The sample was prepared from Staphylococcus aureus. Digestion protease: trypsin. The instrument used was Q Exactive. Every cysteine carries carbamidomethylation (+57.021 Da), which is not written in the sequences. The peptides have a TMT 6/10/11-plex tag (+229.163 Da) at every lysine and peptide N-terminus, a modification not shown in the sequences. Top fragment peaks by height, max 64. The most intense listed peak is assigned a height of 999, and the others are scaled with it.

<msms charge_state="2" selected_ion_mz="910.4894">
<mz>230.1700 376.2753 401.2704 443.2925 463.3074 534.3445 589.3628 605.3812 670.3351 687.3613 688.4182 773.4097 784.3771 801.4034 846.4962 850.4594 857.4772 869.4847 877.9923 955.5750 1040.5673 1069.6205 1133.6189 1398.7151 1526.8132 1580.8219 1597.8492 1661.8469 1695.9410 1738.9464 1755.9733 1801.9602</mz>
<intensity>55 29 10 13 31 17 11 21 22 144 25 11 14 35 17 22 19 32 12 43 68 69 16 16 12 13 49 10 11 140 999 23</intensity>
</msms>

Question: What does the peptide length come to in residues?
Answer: It contains 13 residues.

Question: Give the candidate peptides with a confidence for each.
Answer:
- GREDNPGIM[+15.9949]AASK, probability 99%

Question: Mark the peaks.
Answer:
376.28 → y1
463.31 → y2
534.34 → y3
605.38 → y4
1133.62 → y9
443.29 → b2
687.36 → b4
801.40 → b5
688.42 → y5-64
955.58 → y8-64
1069.62 → y9-64
670.34 → b4-17
784.38 → b5-17
773.41 → a5
230.17 → whole tag